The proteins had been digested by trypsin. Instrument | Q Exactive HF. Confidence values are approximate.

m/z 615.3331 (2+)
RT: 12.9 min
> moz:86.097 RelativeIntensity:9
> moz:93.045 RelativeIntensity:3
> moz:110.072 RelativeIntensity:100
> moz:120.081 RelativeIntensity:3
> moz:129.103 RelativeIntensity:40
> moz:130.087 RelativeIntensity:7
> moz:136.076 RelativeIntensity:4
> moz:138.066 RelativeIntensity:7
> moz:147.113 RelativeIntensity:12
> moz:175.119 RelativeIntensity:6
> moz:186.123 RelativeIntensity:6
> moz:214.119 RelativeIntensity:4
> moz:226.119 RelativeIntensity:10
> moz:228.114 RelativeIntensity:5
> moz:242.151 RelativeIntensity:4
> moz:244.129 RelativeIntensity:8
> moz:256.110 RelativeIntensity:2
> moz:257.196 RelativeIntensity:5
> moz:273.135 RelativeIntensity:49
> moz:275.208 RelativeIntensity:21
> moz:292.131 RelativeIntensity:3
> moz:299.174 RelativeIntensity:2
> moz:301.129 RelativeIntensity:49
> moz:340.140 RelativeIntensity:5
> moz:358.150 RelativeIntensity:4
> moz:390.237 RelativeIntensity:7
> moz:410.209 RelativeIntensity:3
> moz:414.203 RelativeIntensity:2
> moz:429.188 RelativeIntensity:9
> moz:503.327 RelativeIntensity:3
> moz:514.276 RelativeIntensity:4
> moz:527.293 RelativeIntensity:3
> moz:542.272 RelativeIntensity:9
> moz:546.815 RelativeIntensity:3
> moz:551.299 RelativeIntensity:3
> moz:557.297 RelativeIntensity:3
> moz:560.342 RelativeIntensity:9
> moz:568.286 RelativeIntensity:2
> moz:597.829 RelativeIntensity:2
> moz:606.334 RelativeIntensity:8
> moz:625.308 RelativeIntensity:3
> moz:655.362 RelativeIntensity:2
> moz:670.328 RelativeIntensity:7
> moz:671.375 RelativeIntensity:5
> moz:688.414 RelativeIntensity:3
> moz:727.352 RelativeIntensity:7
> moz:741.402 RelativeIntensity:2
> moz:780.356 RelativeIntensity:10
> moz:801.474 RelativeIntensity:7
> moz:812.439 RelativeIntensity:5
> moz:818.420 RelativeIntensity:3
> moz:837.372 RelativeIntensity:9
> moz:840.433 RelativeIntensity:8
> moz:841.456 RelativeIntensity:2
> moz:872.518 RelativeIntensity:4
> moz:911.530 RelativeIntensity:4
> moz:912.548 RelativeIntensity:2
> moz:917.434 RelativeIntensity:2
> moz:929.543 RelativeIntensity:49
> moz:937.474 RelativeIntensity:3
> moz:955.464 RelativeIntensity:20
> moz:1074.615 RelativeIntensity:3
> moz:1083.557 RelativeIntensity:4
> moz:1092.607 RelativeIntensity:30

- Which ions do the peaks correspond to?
  86.10 [immonium L/I], 110.07 [immonium H], 129.10 [y1-H2O], 130.09 [y1-NH3], 136.08 [immonium Y], 147.11 [y1], 242.15 [internal LQ], 244.13 [internal DK], 257.20 [y2-H2O], 273.14 [a2], 275.21 [y2], 292.13 [internal YGA], 301.13 [b2], 340.14 [b3-H2O], 358.15 [b3], 390.24 [y3], 429.19 [b4], 514.28 [a5], 542.27 [b5], 560.34 [y5], 606.33 [precursor-H2O++], 670.33 [b6], 671.38 [y6-NH3], 727.35 [b7], 801.47 [y7], 812.44 [a8], 840.43 [b8], 872.52 [y8], 911.53 [y9-H2O], 929.54 [y9], 955.46 [b9], 1083.56 [b10], 1092.61 [y10]

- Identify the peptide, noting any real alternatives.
  #1 HYGALQGLDKK: 99%